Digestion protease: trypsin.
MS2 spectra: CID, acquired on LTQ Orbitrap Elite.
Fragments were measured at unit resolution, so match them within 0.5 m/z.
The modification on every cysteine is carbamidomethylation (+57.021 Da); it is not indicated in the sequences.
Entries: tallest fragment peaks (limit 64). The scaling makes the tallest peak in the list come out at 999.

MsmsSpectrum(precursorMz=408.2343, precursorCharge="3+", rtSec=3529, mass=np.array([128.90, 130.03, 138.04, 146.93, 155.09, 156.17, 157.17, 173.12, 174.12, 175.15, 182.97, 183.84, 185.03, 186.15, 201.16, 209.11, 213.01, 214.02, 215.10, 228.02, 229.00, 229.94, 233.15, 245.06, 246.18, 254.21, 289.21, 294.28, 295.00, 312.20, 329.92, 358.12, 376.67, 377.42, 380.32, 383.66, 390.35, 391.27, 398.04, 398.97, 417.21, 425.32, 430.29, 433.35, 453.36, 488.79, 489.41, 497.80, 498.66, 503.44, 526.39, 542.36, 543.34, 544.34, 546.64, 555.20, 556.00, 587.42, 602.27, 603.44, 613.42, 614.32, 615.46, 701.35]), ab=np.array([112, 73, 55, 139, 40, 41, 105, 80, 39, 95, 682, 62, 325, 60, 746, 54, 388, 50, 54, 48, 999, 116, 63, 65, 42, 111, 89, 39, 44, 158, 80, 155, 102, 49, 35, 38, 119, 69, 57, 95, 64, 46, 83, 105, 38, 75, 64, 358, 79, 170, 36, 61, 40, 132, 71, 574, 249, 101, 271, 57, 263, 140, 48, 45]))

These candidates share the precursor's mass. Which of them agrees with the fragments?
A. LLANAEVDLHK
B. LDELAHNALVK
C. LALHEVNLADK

B, sequence LDELAHNALVK. b and y ions matched to peaks: 3 for A, 12 for B and 4 for C.

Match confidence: 99%
Annotated peaks:
| m/z | ion |
|---|---|
| 146.93 | y1 |
| 430.29 | y4 |
| 544.34 | y5 |
| 376.67 | y7²⁺ |
| 433.35 | y8²⁺ |
| 497.80 | y9²⁺ |
| 555.20 | y10²⁺ |
| 229.00 | b2 |
| 358.12 | b3 |
| 542.36 | b5 |
| 201.16 | a2 |